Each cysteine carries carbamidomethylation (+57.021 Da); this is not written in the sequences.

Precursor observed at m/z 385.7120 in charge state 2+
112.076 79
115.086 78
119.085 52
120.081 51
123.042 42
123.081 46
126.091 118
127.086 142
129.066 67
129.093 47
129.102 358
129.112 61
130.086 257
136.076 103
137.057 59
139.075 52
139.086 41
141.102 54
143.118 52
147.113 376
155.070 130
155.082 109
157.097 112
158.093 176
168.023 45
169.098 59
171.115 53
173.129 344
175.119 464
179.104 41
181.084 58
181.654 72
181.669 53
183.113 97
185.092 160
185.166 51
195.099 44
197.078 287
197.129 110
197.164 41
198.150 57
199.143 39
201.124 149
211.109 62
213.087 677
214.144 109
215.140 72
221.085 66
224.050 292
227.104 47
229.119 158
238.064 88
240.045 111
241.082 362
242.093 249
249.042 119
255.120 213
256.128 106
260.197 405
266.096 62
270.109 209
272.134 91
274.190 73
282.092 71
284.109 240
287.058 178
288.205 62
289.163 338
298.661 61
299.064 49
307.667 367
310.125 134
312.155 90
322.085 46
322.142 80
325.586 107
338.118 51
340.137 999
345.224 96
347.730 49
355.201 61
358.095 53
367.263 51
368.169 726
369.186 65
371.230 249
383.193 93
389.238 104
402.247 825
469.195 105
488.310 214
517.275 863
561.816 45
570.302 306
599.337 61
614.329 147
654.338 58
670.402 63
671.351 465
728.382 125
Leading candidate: VGPDLGGR
Match confidence: 99%
PTMs: none; Formula: C32H55N11O11; Error: +1.5 ppm; Bond coverage: 6 of 7; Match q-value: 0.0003; Protein match: Argininosuccinate lyase (argH, P9WPY7); Protein's organism: Mycobacterium tuberculosis; Observed mass: 769.409 Da; Residues whose order the peaks leave open: none
Annotation: 517.275: y5, 402.247: y4, 671.351: y7, 175.119: y1, 307.667: y6++, 129.102: a2, 289.163: y3, 270.109: GPD internal, 158.093: y1-NH3, 614.329: y6, 157.097: b2, 383.193: GPDL internal, 272.134: y3-NH3, 129.112: R immonium, 298.661: y6-H2O++, 139.086: b2-H2O

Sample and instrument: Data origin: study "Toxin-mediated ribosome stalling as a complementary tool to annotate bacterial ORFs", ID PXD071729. In terms of species, the sample is from Mycobacterium tuberculosis H37Rv. Cleavage enzyme: trypsin. Instrument | Orbitrap Eclipse.